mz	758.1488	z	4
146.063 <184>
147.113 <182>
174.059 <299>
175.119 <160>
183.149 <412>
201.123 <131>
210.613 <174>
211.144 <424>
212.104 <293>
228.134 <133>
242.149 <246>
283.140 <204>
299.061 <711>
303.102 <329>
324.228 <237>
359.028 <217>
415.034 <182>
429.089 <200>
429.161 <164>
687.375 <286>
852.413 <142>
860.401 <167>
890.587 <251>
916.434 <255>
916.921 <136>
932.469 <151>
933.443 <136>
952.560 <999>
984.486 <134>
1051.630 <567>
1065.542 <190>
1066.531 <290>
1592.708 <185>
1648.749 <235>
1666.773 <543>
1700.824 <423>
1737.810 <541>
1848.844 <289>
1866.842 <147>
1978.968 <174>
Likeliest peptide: NPAFKPILAVIQAGGDNLMQEINQNLAK, carrying a sodium ion in place of a proton (+21.982 Da) at an undetermined site [40%] or none of these [60%]
Assigned peaks:
mz,ion
147.113,y1
183.149,PI-CO internal
201.123,y2-NH3
211.144,PI internal
212.104,b2
228.134,NL internal
242.149,IQ internal
283.140,b3
324.228,PIL internal
687.375,y6
860.401,y16-H2O 2+
933.443,y17 2+
952.560,b9
1051.630,b10
1066.531,y20-NH3 2+
1648.749,y15-H2O
1666.773,y15
1737.810,y16
1848.844,y17-NH3
1978.968,y18

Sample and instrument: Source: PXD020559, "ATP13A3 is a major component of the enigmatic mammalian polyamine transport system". Taxonomy: Cricetulus griseus. The sample: strain: CHO cells; material: cells; extract: membrane fraction. Proteins were digested with trypsin. Mass spectrometer: Q Exactive HF. Multiply charged fragments may be listed at their singly charged m/z, since the data were charge-deconvoluted.